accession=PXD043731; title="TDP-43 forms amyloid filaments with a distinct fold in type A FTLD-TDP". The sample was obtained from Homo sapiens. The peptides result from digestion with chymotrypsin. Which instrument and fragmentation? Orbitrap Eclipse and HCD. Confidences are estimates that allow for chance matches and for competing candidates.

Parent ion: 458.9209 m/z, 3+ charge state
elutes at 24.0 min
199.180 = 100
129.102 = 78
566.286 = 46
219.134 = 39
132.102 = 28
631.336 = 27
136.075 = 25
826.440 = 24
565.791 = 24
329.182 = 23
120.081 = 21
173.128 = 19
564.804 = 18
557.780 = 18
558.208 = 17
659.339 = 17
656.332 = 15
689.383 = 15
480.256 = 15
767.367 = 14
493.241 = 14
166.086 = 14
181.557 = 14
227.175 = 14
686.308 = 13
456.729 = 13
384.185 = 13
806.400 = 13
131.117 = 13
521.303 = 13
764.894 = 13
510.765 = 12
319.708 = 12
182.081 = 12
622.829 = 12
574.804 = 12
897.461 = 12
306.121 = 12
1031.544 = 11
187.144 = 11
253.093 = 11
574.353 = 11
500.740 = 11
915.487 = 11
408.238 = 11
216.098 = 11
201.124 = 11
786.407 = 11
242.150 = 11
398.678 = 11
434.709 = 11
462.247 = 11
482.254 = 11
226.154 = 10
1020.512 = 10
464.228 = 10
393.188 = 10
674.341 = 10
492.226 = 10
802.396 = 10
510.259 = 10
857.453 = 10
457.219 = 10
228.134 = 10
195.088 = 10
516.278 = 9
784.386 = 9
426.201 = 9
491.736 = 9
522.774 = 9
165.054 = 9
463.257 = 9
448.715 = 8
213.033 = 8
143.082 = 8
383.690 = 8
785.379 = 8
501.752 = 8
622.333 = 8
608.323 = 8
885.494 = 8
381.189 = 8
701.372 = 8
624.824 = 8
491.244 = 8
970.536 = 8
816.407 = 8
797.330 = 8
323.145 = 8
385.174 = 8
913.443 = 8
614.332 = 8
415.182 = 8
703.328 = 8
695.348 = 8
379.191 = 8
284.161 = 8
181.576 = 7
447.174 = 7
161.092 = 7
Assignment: LLQGHHDKVQSL (prob. 99%)
PTMs: none
Formula: C60H99N19O18
Backbone bonds with an ion: 9 of 11
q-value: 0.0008
Species: Homo sapiens
Peak assignments: {"132.102": "y1", "199.180": "a2", "201.124": "y2-H2O", "219.134": "y2", "227.175": "b2", "323.145": "int(QGH)", "329.182": "y3-H2O", "381.189": "int(HDK)", "447.174": "int(GHHD)", "480.256": "int(HDKV)", "482.254": "y8^2", "510.765": "y9^2", "565.791": "y10-H2O^2", "566.286": "y10-NH3^2", "574.353": "y5", "622.333": "b11^2", "622.829": "y11-NH3^2", "631.336": "y11^2", "689.383": "y6", "826.440": "y7", "1020.512": "y9"}